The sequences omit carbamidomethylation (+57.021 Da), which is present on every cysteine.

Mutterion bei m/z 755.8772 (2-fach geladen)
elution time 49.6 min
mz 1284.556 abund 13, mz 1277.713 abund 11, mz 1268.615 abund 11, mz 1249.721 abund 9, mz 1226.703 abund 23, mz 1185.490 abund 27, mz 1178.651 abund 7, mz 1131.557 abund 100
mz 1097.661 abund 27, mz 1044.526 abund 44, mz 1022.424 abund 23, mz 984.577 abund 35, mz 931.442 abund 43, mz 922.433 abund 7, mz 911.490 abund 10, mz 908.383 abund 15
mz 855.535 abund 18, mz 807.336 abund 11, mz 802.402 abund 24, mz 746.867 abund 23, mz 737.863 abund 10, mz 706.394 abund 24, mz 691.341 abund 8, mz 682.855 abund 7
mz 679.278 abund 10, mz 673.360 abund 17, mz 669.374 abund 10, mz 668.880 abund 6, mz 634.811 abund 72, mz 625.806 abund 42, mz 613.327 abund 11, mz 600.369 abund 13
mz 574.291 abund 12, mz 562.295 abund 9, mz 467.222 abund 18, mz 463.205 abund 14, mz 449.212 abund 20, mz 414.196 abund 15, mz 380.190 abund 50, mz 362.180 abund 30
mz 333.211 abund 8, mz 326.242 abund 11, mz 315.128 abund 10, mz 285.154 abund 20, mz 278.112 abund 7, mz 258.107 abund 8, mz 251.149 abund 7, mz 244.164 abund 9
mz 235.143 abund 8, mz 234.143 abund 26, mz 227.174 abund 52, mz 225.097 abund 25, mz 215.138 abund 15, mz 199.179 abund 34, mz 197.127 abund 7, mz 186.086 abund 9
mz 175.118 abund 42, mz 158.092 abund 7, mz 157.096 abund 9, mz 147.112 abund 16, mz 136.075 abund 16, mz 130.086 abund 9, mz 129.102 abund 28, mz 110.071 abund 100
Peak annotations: y1+ +R = 175.118, y5+ = 574.291, y6+ +V = 673.360, y7+ +E = 802.402, y8+ +E = 931.442, y9+ +L = 1044.526, y10+ +S = 1131.557, y11+ +H = 1268.615, y11++ = 634.811, b3+ +EIH = 380.190, b4+ +S = 467.222, y1-NH3+ = 158.092, y11-H2O++ = 625.806, b3-H2O+ = 362.180, b4-H2O+ = 449.212, b5-H2O+ = 562.295, b6-H2O+ = 691.341, a2+ = 215.138, precursor-H2O++ = 746.867, internal NA = 186.086, internal HS = 225.097, internal IH = 251.149, imm(H) = 110.071
Best candidate: EIHSLEEVNAVDR - almost certain, 99%
Calculated mass: 1509.7423 Da
Precursor mass error: -1.6 ppm
Intensity explained: 53%
Cleavages seen: 8 of 12
Source protein: Endoplasmic reticulum protein 44 (ERP44, A0A671UG09)
Neutral mass: 1509.740 Da
Order taken from the database: E1-I2, N9-D12
Probably co-isolated: VGQEIEVRPGIVSK/2 at m/z 755.93, with y1+ = 147.112, b2+ = 157.096, y2+ = 234.143, b3+ = 285.154, y3+ = 333.211, b4+ = 414.196, y6+ = 600.369, y8+ = 855.535, b8+ = 911.490, y9+ = 984.577, y10+ = 1097.661, b11+ = 1178.651, y11+ = 1226.703, b12+ = 1277.713

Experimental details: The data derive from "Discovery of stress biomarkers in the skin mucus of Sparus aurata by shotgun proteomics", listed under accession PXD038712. Sample species: Sparus aurata. Sample details: material: skin mucus; treatment: hypoxia. Peptides were produced with trypsin as the protease. Acquisition instrument: Q Exactive.